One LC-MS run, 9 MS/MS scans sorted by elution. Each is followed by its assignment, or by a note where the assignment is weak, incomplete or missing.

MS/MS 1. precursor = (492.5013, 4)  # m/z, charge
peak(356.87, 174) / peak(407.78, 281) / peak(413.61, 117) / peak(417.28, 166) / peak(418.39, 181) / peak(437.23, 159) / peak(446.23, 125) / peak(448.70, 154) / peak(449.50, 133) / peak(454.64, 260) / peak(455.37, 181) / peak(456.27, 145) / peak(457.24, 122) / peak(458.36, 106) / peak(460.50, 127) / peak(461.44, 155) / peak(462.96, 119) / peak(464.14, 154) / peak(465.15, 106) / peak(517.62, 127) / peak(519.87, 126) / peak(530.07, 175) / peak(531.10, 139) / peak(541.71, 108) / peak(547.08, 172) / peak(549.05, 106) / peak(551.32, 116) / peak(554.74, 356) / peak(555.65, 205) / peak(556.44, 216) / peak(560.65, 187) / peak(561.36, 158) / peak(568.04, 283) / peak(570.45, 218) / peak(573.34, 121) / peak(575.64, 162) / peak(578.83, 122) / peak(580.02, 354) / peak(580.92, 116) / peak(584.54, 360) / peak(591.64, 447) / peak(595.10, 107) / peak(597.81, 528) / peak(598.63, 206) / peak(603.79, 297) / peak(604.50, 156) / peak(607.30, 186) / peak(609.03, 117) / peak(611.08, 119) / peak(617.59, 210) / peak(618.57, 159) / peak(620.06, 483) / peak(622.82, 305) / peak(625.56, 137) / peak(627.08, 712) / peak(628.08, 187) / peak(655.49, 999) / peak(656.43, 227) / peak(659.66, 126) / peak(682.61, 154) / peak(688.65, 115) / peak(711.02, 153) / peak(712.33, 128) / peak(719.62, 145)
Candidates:
* TGEELQAAEDKINH(+57.02)LNK (speculative)
* TGEELQAAED(+57.02)KINHLNK (speculative)
The peaks do not settle the modification site.
Fragment annotation under the best match: 417.28 is b_4 | 519.87 is y_8++ | 584.54 is y_9++ | 620.06 is y_10++ | 622.82 is y_16+++ | 655.49 is y_11++ | 719.62 is y_12++

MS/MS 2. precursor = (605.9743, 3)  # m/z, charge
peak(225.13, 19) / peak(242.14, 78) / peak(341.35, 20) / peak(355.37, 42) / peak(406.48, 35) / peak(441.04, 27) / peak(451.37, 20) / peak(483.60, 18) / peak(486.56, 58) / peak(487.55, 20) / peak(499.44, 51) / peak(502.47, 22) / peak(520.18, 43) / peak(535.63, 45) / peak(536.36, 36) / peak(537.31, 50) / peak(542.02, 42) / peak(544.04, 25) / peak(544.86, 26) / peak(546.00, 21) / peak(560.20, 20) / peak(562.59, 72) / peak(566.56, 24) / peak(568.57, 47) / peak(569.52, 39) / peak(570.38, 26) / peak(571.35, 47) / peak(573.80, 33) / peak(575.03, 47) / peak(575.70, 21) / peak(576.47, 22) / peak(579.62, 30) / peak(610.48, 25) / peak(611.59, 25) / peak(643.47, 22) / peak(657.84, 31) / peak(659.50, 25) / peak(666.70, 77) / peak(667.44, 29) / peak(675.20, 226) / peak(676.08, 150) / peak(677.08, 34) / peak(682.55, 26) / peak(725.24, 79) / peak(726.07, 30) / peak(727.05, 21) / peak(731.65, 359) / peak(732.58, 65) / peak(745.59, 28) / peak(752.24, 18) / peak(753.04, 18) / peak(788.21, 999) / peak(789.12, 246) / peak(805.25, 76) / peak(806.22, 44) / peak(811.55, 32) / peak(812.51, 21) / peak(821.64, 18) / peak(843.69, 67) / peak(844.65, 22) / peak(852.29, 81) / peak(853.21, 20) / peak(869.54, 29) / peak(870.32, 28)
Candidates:
* IQLLEED(+57.02)LERSEER (speculative)
* IQLLEEDLE(+57.02)RSEER (speculative)
* IQLLEE(+57.02)DLERSEER (speculative)
The peaks do not settle the modification site.
Fragment annotation under the best match: 242.14 is b_2 | 520.18 is y_4 | 675.20 is y_10++ | 731.65 is y_11++ | 788.21 is y_12++ | 805.25 is y_6 | 806.22 is y_6 isotope | 852.29 is y_13++

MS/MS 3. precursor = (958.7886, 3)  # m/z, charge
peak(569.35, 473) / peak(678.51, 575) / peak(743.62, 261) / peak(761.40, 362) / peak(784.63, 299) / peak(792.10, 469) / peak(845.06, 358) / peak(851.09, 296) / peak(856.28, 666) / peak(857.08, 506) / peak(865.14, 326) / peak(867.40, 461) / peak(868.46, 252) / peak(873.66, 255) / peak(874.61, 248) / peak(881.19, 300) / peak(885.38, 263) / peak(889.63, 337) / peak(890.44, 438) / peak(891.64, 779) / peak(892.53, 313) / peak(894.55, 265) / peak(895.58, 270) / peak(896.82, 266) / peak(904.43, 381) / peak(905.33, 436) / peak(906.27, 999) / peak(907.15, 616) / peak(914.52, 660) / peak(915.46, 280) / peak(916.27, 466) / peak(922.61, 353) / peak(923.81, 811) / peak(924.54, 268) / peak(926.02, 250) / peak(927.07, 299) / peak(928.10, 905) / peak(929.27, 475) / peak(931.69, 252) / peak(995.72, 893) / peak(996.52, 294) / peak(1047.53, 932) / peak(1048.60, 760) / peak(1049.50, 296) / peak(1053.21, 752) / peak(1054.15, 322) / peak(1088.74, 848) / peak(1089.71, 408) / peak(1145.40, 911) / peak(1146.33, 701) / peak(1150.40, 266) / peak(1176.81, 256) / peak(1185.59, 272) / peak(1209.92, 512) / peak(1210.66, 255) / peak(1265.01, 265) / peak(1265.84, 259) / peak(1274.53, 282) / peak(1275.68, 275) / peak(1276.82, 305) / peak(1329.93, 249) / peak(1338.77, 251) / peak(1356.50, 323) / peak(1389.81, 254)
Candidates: unidentified

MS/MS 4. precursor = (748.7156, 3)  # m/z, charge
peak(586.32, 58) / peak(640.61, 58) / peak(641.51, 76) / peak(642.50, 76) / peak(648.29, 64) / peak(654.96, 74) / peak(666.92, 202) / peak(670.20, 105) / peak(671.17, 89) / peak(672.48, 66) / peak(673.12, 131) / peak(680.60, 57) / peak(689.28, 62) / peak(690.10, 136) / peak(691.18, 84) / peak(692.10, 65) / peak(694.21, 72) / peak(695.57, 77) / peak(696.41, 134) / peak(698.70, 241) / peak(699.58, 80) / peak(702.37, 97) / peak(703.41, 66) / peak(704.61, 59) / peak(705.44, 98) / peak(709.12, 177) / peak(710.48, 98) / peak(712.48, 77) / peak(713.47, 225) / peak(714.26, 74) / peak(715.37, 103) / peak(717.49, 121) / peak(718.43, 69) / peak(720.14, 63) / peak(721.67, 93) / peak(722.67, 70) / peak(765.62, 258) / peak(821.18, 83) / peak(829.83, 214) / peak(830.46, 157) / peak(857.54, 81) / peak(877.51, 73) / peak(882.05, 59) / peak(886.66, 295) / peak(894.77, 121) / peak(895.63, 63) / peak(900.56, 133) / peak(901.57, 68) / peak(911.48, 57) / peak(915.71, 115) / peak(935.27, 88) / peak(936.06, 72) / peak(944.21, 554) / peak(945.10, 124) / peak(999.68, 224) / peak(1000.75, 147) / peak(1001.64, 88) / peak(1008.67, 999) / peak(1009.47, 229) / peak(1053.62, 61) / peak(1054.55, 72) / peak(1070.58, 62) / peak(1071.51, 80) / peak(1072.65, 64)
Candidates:
* DIEDLELNVQKAE(+57.02)QDKATK (speculative)
* DIEDLELNVQK(+57.02)AEQDKATK (speculative)
The peaks do not settle the modification site.
Fragment annotation under the best match: 586.32 is b_5 | 709.12 is y_12++ | 715.37 is b_6 | 765.62 is y_13++ | 886.66 is y_15++ | 944.21 is y_16++ | 1008.67 is y_17++

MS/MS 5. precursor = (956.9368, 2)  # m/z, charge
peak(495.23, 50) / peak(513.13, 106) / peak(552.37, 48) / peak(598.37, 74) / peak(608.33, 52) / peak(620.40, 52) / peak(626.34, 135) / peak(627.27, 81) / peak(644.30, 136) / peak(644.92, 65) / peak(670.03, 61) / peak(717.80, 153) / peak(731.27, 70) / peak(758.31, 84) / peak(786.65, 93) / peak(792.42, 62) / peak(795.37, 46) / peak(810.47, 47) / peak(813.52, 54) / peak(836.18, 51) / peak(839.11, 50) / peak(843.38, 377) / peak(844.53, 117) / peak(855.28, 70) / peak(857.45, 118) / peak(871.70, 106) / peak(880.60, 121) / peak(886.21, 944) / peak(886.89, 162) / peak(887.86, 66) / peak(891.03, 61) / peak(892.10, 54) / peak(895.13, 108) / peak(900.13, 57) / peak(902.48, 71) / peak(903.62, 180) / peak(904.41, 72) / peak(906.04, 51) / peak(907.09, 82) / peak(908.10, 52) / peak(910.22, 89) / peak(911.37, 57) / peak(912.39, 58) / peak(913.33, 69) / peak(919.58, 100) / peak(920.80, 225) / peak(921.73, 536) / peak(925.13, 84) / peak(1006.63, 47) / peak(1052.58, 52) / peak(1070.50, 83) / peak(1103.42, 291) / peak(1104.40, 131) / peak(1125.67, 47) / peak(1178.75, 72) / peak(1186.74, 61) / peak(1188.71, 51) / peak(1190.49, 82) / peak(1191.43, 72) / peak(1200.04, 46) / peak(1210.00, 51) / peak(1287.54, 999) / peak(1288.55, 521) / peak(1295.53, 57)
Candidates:
* LSDYFPSPYPNE(+57.02)EAAR (speculative)
* LSDYFPSPYPNEE(+57.02)AAR (speculative)
The peaks do not settle the modification site.
Fragment annotation under the best match: 552.37 is y_9++ | 598.37 is a_5 | 608.33 is b_5-H2O | 626.34 is b_5 | 644.30 is y_11++ | 717.80 is y_12++ | 792.42 is b_7-H2O | 810.47 is b_7 | 843.38 is y_7 | 844.53 is y_7 isotope | 1052.58 is b_9-H2O | 1070.50 is b_9 | 1103.42 is y_9 | 1104.40 is y_9 isotope | 1190.49 is y_10 | 1191.43 is y_10 isotope | 1287.54 is y_11 | 1288.55 is y_11 isotope

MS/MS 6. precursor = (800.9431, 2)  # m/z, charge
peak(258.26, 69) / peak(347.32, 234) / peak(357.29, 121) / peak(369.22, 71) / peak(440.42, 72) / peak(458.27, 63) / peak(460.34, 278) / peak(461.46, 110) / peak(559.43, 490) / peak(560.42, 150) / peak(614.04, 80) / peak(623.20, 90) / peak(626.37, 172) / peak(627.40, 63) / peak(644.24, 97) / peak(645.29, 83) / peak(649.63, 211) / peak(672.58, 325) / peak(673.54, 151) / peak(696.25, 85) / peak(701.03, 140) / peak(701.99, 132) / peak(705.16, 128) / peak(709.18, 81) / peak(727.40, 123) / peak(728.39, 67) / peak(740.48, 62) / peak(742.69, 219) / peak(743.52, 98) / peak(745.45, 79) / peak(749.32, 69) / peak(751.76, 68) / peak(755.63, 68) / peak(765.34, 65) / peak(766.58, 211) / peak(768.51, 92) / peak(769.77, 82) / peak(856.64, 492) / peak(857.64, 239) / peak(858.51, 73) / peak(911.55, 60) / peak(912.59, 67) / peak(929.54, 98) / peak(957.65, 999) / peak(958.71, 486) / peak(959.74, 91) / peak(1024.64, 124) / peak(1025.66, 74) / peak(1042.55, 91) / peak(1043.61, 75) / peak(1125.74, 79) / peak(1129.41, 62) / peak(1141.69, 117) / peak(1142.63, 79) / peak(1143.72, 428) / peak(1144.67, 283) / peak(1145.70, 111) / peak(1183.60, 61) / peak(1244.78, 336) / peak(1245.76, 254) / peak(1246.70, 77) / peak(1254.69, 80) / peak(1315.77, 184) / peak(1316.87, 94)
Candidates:
* VGEATE(+57.02)TALIVLAEK (good)
Fragment annotation: 347.32 is y_3 | 357.29 is b_4 | 440.42 is b_5-H2O | 458.27 is b_5 | 460.34 is y_4 | 461.46 is y_4 isotope | 559.43 is y_5 | 560.42 is y_5 isotope | 614.04 is y_11-H2O++ | 623.20 is y_11++ | 626.37 is b_6-H2O | 627.40 is b_6-H2O isotope | 644.24 is b_6 | 649.63 is y_12-H2O++ | 672.58 is y_6 | 673.54 is y_6 isotope | 727.40 is b_7-H2O | 745.45 is b_7 | 751.76 is y_14++ | 768.51 is y_7-NH3 | 856.64 is y_8 | 857.64 is y_8 isotope | 911.55 is b_9-H2O | 929.54 is b_9 | 957.65 is y_9 | 958.71 is y_9 isotope | 1024.64 is b_10-H2O | 1025.66 is b_10-H2O isotope | 1042.55 is b_10 | 1043.61 is b_10 isotope | 1125.74 is y_10-H2O | 1141.69 is b_11 | 1142.63 is b_11 isotope | 1143.72 is y_10 | 1144.67 is y_10 isotope | 1244.78 is y_11 | 1245.76 is y_11 isotope | 1254.69 is b_12 | 1315.77 is y_12 | 1316.87 is y_12 isotope

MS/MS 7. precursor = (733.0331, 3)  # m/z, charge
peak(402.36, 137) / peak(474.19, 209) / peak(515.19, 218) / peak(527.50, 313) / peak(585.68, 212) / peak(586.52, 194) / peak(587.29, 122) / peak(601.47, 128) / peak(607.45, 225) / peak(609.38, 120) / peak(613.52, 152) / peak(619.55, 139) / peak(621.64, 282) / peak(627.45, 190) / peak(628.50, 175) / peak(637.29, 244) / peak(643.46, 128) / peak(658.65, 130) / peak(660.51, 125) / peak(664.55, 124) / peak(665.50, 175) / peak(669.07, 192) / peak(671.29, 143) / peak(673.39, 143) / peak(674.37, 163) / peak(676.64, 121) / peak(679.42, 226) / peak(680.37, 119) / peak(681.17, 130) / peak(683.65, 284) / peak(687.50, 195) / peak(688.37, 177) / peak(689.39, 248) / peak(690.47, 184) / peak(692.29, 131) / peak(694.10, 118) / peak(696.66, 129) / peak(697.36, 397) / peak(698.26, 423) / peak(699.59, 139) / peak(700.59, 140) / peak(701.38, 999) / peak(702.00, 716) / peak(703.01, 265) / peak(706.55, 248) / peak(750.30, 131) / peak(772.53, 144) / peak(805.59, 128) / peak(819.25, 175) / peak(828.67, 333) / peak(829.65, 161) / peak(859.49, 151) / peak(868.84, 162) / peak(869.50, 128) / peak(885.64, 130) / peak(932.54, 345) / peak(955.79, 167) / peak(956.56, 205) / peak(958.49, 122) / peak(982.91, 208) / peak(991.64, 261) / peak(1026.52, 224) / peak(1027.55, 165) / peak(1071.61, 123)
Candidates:
* (+57.02)-SKLEQELSVVASDYEEVSK (tentative)
* SKLE(+57.02)QELSVVASDYEEVSK (speculative)
* SKLEQE(+57.02)LSVVASDYEEVSK (speculative)
The peaks do not settle the modification site.
Fragment annotation under the best match: 515.19 is b_4 | 527.50 is b_9-H2O++ | 613.52 is y_11++ | 621.64 is b_11++ | 643.46 is b_5 | 772.53 is b_6 | 869.50 is y_7 | 956.56 is y_8 | 1071.61 is b_9

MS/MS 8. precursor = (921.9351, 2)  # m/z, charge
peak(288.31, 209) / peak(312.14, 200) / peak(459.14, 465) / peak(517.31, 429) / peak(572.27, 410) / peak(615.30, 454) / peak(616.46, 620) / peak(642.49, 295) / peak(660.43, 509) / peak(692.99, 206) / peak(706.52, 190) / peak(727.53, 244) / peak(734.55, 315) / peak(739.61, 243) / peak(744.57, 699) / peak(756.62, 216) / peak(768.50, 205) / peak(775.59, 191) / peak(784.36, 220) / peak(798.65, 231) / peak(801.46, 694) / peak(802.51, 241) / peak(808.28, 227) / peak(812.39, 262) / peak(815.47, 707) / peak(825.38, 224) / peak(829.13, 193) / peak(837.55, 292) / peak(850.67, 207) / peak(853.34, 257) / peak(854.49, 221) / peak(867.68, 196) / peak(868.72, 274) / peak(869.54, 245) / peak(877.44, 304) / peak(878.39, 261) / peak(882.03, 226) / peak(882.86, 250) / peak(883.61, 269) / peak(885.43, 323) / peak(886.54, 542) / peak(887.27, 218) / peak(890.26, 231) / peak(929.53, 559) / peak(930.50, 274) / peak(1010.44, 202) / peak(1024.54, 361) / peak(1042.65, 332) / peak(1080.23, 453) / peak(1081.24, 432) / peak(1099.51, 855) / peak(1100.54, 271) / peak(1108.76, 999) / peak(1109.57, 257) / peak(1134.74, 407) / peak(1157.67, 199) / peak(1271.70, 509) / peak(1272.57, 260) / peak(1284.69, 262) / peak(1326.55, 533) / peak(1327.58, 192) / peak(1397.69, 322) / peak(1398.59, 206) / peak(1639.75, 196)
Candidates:
* (+27.99)-DWEINDLNAQVNDLR (good)
Fragment annotation: 288.31 is y_2 | 312.14 is b_2-H2O | 459.14 is b_3 | 517.31 is y_4 | 572.27 is b_4 | 616.46 is y_5 | 692.99 is y_12++ | 744.57 is y_6 | 784.36 is b_6-NH3 | 801.46 is b_6 | 802.51 is b_6 isotope | 815.47 is y_7 | 850.67 is y_14++ | 929.53 is y_8 | 930.50 is y_8 isotope | 1010.44 is b_8-H2O | 1042.65 is y_9 | 1099.51 is b_9 | 1100.54 is b_9 isotope | 1157.67 is y_10 | 1271.70 is y_11 | 1272.57 is y_11 isotope | 1326.55 is b_11 | 1327.58 is b_11 isotope

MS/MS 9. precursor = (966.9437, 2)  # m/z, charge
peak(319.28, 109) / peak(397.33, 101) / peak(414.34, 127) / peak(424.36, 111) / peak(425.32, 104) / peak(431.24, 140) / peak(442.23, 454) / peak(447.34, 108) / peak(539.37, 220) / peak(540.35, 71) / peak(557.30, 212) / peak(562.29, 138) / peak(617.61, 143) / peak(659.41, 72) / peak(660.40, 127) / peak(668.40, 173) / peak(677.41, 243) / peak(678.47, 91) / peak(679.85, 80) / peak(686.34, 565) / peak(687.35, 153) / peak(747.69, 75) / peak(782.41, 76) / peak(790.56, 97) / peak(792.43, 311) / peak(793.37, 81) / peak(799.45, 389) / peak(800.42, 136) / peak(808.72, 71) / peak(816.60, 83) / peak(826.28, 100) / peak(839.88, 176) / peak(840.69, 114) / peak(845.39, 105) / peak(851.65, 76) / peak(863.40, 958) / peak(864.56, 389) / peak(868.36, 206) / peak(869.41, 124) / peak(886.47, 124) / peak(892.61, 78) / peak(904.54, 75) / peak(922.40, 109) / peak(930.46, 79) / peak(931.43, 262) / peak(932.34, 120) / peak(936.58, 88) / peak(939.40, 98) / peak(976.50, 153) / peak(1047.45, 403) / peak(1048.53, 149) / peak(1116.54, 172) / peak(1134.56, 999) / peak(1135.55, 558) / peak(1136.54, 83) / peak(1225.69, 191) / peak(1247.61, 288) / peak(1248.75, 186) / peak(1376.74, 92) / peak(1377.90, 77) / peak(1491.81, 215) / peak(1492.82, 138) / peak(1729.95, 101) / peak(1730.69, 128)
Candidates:
* (+27.99)-NLWDEISAIADDDKDGK (good)
Fragment annotation: 319.28 is y_3 | 414.34 is a_3 | 424.36 is b_3-H2O | 442.23 is b_3 | 447.34 is y_4 | 539.37 is b_4-H2O | 557.30 is b_4 | 562.29 is y_5 | 659.41 is y_6-H2O | 660.40 is y_6-NH3 | 668.40 is b_5-H2O | 677.41 is y_6 | 678.47 is y_6 isotope | 679.85 is y_13-H2O++ | 686.34 is b_5 | 687.35 is b_5 isotope | 782.41 is b_6-NH3 | 792.43 is y_7 | 793.37 is y_7 isotope | 799.45 is b_6 | 800.42 is b_6 isotope | 845.39 is y_8-H2O | 863.40 is y_8 | 864.56 is y_8 isotope | 868.36 is b_7-H2O | 886.47 is b_7 | 939.40 is b_8-H2O | 976.50 is y_9 | 1047.45 is y_10 | 1048.53 is y_10 isotope | 1116.54 is y_11-H2O | 1134.56 is y_11 | 1135.55 is y_11 isotope | 1247.61 is y_12 | 1248.75 is y_12 isotope | 1376.74 is y_13 | 1377.90 is y_13 isotope | 1491.81 is y_14 | 1492.82 is y_14 isotope | 1729.95 is b_15

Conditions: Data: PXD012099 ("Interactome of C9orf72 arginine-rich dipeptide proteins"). The sample was sourced from Drosophila melanogaster. Tandem affinity purification (protein G/streptavidin GSTAP tag, TEV cleavage) of dipeptide proteins from fly heads; trypsin digestion; C8 tip cleanup; nanoLC C18 90 min gradient; LTQ Orbitrap Velos top-15 DDA with CID; Mascot search. Sample details: material: brain (adult neurons); genotype: elavGS-driven polyPR (90-100 repeats) with GSTAP tag; treatment: bait: polyPR; extract: tandem affinity purification (GSTAP). Enzyme: trypsin. Instrument used: LTQ Orbitrap Velos. Fragmentation used: CID. Fragment tolerance: 0.5 m/z.